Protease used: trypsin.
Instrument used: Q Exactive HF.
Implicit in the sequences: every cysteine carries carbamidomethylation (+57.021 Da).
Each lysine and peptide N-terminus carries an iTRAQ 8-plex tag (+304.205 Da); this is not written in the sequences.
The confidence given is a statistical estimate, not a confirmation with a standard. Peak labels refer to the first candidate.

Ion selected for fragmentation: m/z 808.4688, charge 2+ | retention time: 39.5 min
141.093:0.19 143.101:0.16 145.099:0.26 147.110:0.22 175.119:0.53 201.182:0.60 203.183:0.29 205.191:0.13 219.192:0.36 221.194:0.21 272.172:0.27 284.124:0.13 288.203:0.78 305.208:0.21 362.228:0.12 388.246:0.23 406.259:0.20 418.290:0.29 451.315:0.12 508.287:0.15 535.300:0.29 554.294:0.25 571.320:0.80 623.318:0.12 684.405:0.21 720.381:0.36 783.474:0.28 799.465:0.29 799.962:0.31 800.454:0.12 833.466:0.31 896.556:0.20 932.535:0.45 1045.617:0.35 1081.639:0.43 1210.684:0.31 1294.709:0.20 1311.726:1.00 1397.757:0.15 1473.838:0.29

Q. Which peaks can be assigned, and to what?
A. y1 +R 175.119, y2 +I 288.203, y5 +PGE 571.320, y6 +I 684.405, y7 +V 783.474, y8 +I 896.556, y10 +GQ 1081.639, y11 +E 1210.684, b1 +T 406.259, b2 +E 535.300, b4 +GQ 720.381, b5 +I 833.466, b6 +V 932.535, b7 +I 1045.617, y5-NH3 554.294, parent-H2O^2 799.465, parent-NH3^2 799.962, int(PGE) 284.124

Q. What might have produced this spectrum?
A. TEGQIVIPGEIR
Confidence: 99%

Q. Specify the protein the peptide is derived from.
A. Neurexin-4 (C7M84_022468, A0A423U6L7), residues 69 to 80.